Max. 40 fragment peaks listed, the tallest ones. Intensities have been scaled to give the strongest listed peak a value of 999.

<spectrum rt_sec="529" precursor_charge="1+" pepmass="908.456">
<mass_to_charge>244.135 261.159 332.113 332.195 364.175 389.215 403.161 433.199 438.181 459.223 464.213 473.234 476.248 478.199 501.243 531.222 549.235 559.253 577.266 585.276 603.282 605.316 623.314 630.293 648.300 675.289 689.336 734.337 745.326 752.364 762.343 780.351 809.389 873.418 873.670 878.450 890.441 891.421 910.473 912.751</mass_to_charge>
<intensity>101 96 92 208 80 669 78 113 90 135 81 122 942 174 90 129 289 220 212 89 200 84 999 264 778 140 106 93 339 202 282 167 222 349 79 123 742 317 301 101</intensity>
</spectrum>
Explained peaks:
623.314: y6
476.248: y5
648.300: b7
890.441: precursor-H2O
389.215: y4
745.326: b8-NH3
891.421: precursor-NH3
762.343: b8
630.293: b7-H2O
809.389: y8
559.253: b6-H2O
577.266: b6
332.195: y3
752.364: y7
459.223: y5-NH3
433.199: b4
261.159: y2
734.337: y7-H2O
605.316: y6-H2O
Possible identities: {"VGEFSGANK": "confident, 99%"}
Modifications: none; Chemical formula: C39H61N11O14; Bonds covered: 8 of 8; Protein match: Thioredoxin (TXN, P10599); Protein's organism: Homo sapiens; Neutral mass: 907.449 Da; Residues the ladder does not order: none

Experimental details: The sample is from Homo sapiens. Conditions of this sample: material: pancreatic islets; clinical group: non-diabetic donor; treatment: none (untreated); extract: HLA class I-bound peptides (W6/32 immunoprecipitation). Was there a digestion step? No, the peptides were measured without protease treatment. The mass spectrometer used for acquisition was timsTOF SCP.